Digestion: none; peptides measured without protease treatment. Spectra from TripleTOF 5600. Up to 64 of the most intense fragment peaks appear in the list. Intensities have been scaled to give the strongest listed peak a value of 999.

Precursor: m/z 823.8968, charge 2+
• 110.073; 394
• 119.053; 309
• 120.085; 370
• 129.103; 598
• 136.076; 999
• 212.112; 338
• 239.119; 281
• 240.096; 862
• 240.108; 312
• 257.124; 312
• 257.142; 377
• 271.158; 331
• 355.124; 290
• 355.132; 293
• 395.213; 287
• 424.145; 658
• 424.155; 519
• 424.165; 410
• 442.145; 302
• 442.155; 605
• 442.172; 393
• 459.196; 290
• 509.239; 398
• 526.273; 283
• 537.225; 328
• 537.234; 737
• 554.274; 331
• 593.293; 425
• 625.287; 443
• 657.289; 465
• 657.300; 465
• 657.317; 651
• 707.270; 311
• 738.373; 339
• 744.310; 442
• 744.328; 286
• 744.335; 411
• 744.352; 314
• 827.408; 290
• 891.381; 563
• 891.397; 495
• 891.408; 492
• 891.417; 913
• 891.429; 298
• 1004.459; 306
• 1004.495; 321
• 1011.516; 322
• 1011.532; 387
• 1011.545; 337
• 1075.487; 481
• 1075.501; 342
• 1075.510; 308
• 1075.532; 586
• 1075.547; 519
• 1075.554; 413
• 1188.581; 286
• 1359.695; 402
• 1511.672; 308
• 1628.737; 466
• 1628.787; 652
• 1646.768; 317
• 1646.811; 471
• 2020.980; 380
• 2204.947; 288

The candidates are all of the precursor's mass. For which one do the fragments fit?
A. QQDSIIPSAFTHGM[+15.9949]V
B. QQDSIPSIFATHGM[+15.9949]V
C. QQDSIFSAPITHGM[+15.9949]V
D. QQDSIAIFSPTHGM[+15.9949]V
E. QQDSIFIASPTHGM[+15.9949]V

D

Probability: 0.99
Fragment ions:
m/z 240.096: b2-NH3
m/z 442.155: b4-NH3
m/z 1075.532: y10
m/z 891.408: y8
m/z 657.300: y6
m/z 625.287: b6-H2O
m/z 744.335: y7
m/z 110.073: imm. H
m/z 1011.532: y10-CH4SO
m/z 738.373: b7-H2O
m/z 1004.495: y9
m/z 257.124: b2
m/z 1511.672: b14-H2O
m/z 459.196: y4
m/z 827.408: y8-CH4SO
m/z 355.124: b3-NH3
m/z 1188.581: b11